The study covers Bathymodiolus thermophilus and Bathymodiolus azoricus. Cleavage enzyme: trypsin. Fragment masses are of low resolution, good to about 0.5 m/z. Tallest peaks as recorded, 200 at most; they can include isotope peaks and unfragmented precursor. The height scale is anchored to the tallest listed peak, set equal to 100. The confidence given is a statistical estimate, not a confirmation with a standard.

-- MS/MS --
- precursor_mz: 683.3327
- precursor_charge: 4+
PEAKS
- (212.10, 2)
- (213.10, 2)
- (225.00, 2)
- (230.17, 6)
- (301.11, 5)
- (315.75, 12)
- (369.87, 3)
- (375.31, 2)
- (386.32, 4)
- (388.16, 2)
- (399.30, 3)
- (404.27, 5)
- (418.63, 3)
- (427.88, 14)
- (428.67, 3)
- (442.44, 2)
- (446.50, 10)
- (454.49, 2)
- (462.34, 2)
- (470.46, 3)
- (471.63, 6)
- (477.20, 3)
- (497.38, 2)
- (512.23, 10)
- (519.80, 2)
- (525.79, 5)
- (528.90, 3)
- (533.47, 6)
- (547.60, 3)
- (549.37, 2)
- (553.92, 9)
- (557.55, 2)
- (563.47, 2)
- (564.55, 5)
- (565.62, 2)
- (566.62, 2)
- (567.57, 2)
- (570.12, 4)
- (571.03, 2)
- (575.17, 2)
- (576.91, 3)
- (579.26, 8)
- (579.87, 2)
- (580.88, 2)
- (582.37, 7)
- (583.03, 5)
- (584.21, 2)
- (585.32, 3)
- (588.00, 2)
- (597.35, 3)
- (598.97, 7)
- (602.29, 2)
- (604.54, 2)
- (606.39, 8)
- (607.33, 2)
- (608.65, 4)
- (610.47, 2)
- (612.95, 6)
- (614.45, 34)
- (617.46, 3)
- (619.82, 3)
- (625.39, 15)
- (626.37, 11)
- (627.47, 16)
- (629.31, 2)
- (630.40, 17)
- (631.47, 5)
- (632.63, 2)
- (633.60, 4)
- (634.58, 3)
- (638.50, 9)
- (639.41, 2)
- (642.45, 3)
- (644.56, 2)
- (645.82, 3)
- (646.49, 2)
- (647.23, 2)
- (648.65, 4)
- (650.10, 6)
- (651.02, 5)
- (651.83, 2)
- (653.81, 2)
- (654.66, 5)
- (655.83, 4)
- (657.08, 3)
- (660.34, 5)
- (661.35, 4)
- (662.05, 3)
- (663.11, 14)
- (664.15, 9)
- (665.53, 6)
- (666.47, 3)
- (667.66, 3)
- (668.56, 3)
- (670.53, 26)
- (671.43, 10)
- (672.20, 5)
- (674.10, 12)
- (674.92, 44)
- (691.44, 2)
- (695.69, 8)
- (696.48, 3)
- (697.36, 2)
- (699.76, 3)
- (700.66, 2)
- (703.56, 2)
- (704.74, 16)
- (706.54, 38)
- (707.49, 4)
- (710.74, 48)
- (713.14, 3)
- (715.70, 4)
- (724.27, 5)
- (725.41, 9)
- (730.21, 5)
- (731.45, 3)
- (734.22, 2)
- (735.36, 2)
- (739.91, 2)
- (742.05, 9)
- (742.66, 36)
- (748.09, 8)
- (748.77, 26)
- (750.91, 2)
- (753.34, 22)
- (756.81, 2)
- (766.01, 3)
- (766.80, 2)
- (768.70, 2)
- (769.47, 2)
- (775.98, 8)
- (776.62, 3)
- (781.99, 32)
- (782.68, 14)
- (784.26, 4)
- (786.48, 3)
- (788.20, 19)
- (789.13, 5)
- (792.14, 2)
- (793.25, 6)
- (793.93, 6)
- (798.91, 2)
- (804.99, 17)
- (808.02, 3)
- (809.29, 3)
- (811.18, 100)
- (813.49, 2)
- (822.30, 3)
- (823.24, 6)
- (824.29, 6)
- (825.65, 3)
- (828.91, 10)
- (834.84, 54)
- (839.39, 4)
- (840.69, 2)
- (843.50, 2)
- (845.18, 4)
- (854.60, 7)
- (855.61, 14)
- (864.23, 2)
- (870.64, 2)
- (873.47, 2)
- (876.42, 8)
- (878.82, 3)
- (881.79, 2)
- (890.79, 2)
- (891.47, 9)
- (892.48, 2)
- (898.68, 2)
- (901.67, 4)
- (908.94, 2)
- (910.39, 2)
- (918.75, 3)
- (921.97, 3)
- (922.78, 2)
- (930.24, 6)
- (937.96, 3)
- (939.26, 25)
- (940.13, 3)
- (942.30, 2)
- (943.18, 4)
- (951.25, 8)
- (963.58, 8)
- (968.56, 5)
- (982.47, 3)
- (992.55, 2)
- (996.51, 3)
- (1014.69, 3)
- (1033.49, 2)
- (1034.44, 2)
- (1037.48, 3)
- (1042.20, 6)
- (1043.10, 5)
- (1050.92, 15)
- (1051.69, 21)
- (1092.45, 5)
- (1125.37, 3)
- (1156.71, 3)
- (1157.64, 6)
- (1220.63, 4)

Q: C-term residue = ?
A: It is arginine (R).

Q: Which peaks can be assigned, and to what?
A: 375.31 y3, 446.50 y4, 630.40 y6, 315.75 y6++, 427.88 y8++, 553.92 y10++, 627.47 y11++, 663.11 y12++, 706.54 y13++, 788.20 y14++, 710.74 y19+++, 781.99 y21+++, 811.18 y22+++, 834.84 y23+++, 230.17 b2, 301.11 b3, 388.16 b4, 602.29 b6, 579.26 b11++, 939.26 b17++, 1050.92 b19++, 631.47 y6 M+1

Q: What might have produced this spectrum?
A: DNASTLTPDKLYSAFHDSHPSASIR
Certainty: 99%
Alternatives: none found

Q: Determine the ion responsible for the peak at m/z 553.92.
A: Peak at m/z 553.92, assigned y10++: the last 10 residues (HDSHPSASIR), charge 2+.

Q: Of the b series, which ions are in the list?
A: b2, b3, b4, b6, b11, b17 and b19.